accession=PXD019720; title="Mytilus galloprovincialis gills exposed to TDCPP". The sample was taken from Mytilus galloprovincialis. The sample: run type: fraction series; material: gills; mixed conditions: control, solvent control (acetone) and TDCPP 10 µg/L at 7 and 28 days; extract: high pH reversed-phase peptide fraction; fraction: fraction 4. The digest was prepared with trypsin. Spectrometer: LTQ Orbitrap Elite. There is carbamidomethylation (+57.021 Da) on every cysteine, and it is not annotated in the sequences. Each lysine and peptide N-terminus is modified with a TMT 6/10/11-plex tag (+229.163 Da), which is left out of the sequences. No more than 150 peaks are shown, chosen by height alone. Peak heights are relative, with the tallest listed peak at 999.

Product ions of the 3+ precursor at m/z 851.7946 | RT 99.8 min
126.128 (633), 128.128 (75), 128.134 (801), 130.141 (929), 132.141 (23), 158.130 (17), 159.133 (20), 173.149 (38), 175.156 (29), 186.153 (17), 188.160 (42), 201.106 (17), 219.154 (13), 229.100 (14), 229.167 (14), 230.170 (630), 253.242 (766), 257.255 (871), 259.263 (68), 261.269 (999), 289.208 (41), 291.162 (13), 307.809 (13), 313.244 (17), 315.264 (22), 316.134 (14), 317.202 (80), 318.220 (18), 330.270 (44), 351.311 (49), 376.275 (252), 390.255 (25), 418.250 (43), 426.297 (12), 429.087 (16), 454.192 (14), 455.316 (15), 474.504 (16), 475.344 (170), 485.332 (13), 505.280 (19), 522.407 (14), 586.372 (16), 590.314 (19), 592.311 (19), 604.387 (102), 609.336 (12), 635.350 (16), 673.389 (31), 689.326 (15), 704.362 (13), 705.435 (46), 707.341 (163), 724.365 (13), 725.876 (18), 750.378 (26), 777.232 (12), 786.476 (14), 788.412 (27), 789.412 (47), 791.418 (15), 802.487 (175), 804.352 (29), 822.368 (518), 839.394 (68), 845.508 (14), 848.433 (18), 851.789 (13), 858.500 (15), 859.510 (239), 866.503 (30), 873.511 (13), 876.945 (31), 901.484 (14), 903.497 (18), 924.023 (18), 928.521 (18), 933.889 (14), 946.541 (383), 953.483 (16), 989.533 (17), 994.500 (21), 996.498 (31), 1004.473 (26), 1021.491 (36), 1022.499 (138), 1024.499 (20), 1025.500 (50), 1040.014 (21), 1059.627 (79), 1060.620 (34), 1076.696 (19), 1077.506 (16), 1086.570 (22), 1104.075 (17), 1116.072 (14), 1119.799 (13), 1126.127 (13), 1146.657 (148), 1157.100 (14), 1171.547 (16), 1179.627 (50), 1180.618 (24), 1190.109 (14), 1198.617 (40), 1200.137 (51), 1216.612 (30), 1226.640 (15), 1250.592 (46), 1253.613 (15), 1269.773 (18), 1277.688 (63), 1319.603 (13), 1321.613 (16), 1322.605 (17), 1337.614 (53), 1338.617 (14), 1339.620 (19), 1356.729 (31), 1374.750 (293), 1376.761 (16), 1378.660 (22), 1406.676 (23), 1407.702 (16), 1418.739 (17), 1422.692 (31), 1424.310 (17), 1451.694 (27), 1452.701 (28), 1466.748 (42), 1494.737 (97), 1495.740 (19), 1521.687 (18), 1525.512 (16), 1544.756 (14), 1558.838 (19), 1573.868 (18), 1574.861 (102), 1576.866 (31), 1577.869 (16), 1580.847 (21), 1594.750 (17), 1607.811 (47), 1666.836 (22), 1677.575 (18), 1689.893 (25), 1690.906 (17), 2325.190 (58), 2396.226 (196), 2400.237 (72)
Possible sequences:
  STSSDDKPMSISGPTEVK (99%)
PTMs: only the fixed ones
Elemental formula: C100[13C]12H188N23[15N]3O38S
Error: +0.3 ppm
Backbone bonds with an ion: 17 of 17
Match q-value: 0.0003
Protein: non-specific serine/threonine protein kinase (MGAL_10B094102, A0A8B6HFZ0)
Protein positions: 12-29
Order not shown by the fragments: none
Identified fragments:
reporter ion: 130.141
reporter ion: 128.134
reporter ion: 126.128
tag ion: 230.170
b6+: 822.368
y7+: 946.541
y11+: 1374.750
y1+: 376.275
y6+: 859.510
y5+: 802.487
y2+: 475.344
b5+: 707.341
y9+: 1146.657
y3+: 604.387
b1+: 317.202
y8+: 1059.627
reporter ion: 128.128
y10+: 1277.688
b7+: 1179.627
y4+: 705.435
b2+: 418.250
a1+: 289.208
internal KPMS: 673.389
y11-H2O+: 1356.729
y12++: 866.503
b6-H2O+: 804.352
a2+: 390.255
b16++: 1040.014
b7++: 590.314
b3+: 505.280
b4+: 592.311
y13++: 924.023
y3-H2O+: 586.372
b5-H2O+: 689.326
internal PMS: 316.134
parent+++: 851.789
b9++: 704.362